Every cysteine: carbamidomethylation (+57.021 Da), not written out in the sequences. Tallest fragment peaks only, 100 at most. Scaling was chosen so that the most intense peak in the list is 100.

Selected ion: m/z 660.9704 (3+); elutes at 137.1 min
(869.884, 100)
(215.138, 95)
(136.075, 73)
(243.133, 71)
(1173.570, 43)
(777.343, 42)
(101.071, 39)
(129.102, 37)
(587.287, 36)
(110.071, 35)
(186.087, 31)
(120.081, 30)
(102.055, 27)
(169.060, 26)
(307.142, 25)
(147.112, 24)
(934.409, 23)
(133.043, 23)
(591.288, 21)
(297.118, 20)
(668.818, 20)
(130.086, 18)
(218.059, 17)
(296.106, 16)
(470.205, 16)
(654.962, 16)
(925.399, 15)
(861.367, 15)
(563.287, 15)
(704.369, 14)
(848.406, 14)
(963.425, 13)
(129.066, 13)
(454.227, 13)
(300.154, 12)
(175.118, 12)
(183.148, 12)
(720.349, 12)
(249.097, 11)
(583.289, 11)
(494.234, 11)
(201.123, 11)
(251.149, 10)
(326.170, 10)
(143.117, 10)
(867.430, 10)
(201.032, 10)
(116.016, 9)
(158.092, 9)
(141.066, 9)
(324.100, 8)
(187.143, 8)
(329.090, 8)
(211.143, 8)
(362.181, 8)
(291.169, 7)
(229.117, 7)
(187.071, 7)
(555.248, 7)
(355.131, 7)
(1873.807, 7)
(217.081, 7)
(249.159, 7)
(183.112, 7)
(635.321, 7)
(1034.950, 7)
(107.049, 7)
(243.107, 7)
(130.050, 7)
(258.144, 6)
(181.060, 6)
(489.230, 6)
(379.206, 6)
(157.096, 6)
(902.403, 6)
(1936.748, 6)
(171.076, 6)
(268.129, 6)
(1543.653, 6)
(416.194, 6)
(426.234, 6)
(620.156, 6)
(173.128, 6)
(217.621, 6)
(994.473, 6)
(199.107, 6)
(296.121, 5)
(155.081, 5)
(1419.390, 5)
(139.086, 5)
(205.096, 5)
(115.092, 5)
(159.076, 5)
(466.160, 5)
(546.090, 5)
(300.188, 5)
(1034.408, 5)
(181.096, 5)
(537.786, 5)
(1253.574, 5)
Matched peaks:
* 147.112 = y1
* 307.142 = y2
* 470.205 = y3
* 583.289 = y4
* 720.349 = y5
* 848.406 = y6
* 963.425 = y7
* 1173.570 = y9
* 587.287 = y9²⁺
* 668.818 = y10²⁺
* 777.343 = y12²⁺
* 869.884 = y14²⁺
* 934.409 = y15²⁺
* 243.133 = b2
* 300.154 = b3
* 129.102 = y1-H2O
* 130.086 = y1-NH3
* 416.194 = y6-NH3²⁺
* 861.367 = y14-NH3²⁺
* 925.399 = y15-H2O²⁺
* 215.138 = a2
* 654.962 = precursor-H2O³⁺
* 158.092 = int(GQ-CO)
* 159.076 = int(EG-CO)
* 169.060 = int(EG-H2O)
* 183.148 = int(PL-CO)
* 186.087 = int(GQ)
* 187.071 = int(EG)
* 201.123 = int(LD-CO)
* 211.143 = int(PL)
* 218.059 = int(GC)
* 229.117 = int(LD)
* 243.107 = int(GQG)
* 251.149 = int(HL)
* 296.106 = int(CY-CO)
* 324.100 = int(CY)
* 326.170 = int(PLD)
* 379.206 = int(QHL)
* 454.227 = int(PLDQ)
* 489.230 = int(YPLD)
* 494.234 = int(LDQH)
* 591.288 = int(PLDQH)
* 704.369 = int(PLDQHL)
* 101.071 = immonium Q
* 102.055 = immonium E
* 110.071 = immonium H
* 133.043 = immonium C(cam)
* 136.075 = immonium Y
Best match: IEGQGCYPLDQHLYCK
Certainty: 0.99
Mods: only the fixed ones
Chemical formula: C86H129N23O27S2
Calculated monoisotopic mass: 1979.8870 Da
Precursor error: +1.2 ppm
Intensity explained: 74%
Taxon: Brugia malayi
Neutral mass: 1979.889 Da

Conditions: The analysed material came from Brugia malayi. The sample: material: whole worms; time: adult male; treatment: PNGase F deglycosylation in 18O water; extract: total tryptic peptides (no enrichment). The proteins underwent trypsin digestion. These spectra were measured on Q Exactive.